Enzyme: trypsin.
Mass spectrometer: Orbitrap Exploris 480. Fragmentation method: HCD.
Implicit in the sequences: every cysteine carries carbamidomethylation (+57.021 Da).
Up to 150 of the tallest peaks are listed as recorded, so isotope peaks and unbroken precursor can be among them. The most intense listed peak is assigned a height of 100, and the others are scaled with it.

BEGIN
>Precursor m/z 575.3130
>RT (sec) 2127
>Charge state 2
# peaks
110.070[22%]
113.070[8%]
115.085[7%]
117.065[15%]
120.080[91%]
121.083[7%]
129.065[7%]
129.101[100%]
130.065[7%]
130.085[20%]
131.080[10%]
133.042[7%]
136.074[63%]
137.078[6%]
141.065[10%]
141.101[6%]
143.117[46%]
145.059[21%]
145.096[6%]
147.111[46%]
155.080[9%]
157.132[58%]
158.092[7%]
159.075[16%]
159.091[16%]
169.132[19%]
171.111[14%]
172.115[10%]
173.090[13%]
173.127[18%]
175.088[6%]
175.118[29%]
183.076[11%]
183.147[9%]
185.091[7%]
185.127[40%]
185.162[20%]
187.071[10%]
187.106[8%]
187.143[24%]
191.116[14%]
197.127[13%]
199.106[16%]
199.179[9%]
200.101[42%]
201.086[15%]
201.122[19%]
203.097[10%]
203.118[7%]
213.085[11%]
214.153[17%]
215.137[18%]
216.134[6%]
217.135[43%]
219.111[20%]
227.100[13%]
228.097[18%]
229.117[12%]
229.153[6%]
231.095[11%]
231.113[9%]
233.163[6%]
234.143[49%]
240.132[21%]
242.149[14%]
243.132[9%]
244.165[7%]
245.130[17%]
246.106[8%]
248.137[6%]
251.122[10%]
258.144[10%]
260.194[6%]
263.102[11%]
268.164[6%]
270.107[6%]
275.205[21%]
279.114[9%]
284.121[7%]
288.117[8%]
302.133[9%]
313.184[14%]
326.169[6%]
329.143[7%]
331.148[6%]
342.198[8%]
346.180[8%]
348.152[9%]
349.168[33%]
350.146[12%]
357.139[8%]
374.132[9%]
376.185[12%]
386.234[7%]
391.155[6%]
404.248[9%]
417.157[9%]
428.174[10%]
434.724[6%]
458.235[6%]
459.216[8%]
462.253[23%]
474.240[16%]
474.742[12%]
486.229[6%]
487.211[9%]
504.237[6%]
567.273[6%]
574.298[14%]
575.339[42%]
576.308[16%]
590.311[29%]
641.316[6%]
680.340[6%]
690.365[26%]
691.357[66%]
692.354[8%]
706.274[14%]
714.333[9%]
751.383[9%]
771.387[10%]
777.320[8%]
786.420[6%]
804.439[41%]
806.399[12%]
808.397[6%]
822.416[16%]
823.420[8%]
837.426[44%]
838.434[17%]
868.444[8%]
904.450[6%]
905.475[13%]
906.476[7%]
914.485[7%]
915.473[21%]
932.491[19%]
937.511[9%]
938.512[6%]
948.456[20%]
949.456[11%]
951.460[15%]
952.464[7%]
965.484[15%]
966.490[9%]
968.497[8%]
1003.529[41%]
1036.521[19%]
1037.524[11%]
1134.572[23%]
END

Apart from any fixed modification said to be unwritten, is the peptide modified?
No modification to report.

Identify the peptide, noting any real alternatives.
LAQFDLIDSK
P(correct): 99%
Alternatives: none in contention

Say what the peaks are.
129.10 -> y1-H2O | 120.08 -> imm F | 157.13 -> a2 | 234.14 -> y2 | 147.11 -> y1 | 837.43 -> y7 | 185.13 -> b2 | 349.17 -> y3 | 690.37 -> y6 | 462.25 -> y4 | 130.09 -> y1-NH3 | 948.46 -> y8-NH3 | 1036.52 -> y9 | 838.43 -> y7 13C | 474.24 -> y8-H2O++ | 965.48 -> y8 | 313.18 -> b3 | 474.74 -> y8-H2O++ 13C | 376.19 -> int FDL | 949.46 -> y8-NH3 13C | 1037.52 -> y9 13C | 966.49 -> y8 13C | 342.20 -> int DLI | 121.08 -> imm F 13C | 216.13 -> y2-H2O | 504.24 -> int QFDL | 391.16 -> int QFD
Likely interfering peptide: SGTEAFMAQLTGEEKK [z=3] - 145.06 -> b2 | 246.11 -> b3 | 275.21 -> y2 | 404.25 -> y3 | 590.31 -> y5 | 691.36 -> y6 | 804.44 -> y7 | 932.49 -> y8 | 1003.53 -> y9 | 1134.57 -> y10